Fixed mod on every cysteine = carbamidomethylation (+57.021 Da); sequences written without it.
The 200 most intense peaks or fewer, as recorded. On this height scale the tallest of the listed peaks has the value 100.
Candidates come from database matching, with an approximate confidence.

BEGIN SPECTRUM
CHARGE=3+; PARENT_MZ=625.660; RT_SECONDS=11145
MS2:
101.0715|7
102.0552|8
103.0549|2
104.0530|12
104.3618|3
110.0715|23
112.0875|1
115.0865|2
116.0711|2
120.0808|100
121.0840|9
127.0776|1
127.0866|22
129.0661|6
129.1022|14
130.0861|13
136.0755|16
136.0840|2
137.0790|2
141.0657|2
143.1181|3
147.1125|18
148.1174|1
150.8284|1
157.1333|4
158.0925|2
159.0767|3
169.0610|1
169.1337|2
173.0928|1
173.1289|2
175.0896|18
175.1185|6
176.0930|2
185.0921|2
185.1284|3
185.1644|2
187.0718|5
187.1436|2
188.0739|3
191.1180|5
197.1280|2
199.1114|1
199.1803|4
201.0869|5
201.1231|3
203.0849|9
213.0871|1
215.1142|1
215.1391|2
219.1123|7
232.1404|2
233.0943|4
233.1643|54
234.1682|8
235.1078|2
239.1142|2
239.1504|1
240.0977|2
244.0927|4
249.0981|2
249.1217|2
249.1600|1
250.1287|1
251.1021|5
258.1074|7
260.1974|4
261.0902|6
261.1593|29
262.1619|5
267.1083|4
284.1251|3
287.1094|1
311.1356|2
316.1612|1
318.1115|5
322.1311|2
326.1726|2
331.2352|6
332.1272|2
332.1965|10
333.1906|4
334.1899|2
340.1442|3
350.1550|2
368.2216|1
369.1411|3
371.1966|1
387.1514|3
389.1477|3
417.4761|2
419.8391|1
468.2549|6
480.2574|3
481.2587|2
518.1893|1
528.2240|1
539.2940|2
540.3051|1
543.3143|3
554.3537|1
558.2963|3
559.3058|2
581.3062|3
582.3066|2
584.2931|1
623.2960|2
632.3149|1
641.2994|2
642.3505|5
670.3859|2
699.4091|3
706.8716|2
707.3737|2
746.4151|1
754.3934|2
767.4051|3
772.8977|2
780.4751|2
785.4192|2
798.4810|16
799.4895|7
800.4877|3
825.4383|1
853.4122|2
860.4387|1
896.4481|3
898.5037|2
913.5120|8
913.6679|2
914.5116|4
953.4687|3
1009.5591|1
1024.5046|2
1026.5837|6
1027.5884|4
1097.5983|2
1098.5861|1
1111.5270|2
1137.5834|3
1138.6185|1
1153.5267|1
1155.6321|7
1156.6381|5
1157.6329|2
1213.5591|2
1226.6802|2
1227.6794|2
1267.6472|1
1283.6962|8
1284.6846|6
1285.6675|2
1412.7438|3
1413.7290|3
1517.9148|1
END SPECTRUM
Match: LFAMEGAELDVRPDALK
Probability: 99%
Mods: none | Formula: C83H135N21O26S | Monoisotopic mass: 1873.9608 Da | Bonds covered: 14 of 16 | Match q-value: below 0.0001 | Organism: Bordetella bronchiseptica | Residues whose order the peaks leave open: L1-F2, P13-D14
Peak annotations:
- 101.0715: int(GA-CO)
- 102.0552: immonium E
- 104.0530: immonium M
- 112.0875: immonium R-NH3
- 120.0808: immonium F
- 121.0840: immonium F isotope
- 129.0661: int(GA)
- 129.1022: y1-H2O
- 130.0861: y1-NH3
- 147.1125: y1
- 148.1174: y1 isotope
- 157.1333: int(AL-CO)
- 159.0767: int(EG-CO)
- 169.0610: int(EG-H2O)
- 173.0928: int(AE-CO)
- 175.0896: int(AM-CO)
- 176.0930: int(AM-CO) isotope
- 185.0921: int(PD-CO)
- 185.1284: int(AL)
- 187.0718: int(EG)
- 191.1180: int(FA-CO)
- 201.0869: int(AE)
- 203.0849: int(AM)
- 213.0871: int(PD)
- 219.1123: int(FA)
- 233.0943: int(ME-CO)
- 233.1643: a2
- 234.1682: a2 isotope
- 240.0977: int(EGA-H2O)
- 258.1074: int(EGA)
- 260.1974: y2
- 261.0902: int(ME)
- 261.1593: b2
- 262.1619: b2 isotope
- 284.1251: int(PDA)
- 318.1115: int(MEG)
- 331.2352: y3
- 332.1272: int(AME)
- 332.1965: b3
- 350.1550: int(FAM)
- 387.1514: int(EGAE)
- 389.1477: int(AMEG)
- 468.2549: int(DVRP)
- 543.3143: y5
- 642.3505: y12++
- 699.4091: y6
- 706.8716: y13++
- 707.3737: y13++ isotope
- 780.4751: y7-H2O
- 798.4810: y7
- 799.4895: y7 isotope
- 800.4877: y7 2nd isotope
- 913.5120: y8
- 914.5116: y8 isotope
- 1009.5591: y9-NH3
- 1026.5837: y9
- 1027.5884: y9 isotope
- 1138.6185: y10-NH3
- 1155.6321: y10
- 1156.6381: y10 isotope
- 1157.6329: y10 2nd isotope
- 1226.6802: y11
- 1227.6794: y11 isotope
- 1283.6962: y12
- 1412.7438: y13

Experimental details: The biological material was derived from Bordetella bronchiseptica. The sample: material: cells; medium: Stainer-Scholte medium. enzyme=trypsin. Instrument | Q Exactive.